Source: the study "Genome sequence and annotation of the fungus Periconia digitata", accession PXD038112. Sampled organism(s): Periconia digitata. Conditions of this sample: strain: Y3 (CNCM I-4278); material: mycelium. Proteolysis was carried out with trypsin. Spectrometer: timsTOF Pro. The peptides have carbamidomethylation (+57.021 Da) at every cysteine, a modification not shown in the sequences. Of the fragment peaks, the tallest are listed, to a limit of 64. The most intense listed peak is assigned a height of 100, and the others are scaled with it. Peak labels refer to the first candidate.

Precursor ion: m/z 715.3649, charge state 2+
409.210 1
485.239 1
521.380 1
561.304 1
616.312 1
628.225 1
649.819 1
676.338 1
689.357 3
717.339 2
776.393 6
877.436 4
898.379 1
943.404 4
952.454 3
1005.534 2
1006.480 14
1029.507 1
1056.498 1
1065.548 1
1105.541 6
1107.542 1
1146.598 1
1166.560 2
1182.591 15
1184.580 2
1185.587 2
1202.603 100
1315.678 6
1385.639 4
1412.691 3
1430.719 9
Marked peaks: 689.357 y5, 776.393 y6, 877.436 y7, 1006.480 y8, 1105.541 y9, 1184.580 y10-H2O, 1185.587 y10-NH3, 1202.603 y10, 1315.678 y11
Proposed peptide: NLPVETSWQDLK
Match confidence: near certain
Mods: none
Formula: C64H100N16O21
Error: -6.7 ppm
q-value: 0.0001
Taxon: Periconia digitata
Neutral mass: 1428.715 Da
Termini: one end was not made by the enzyme
Stretches of unproven order: W8-K12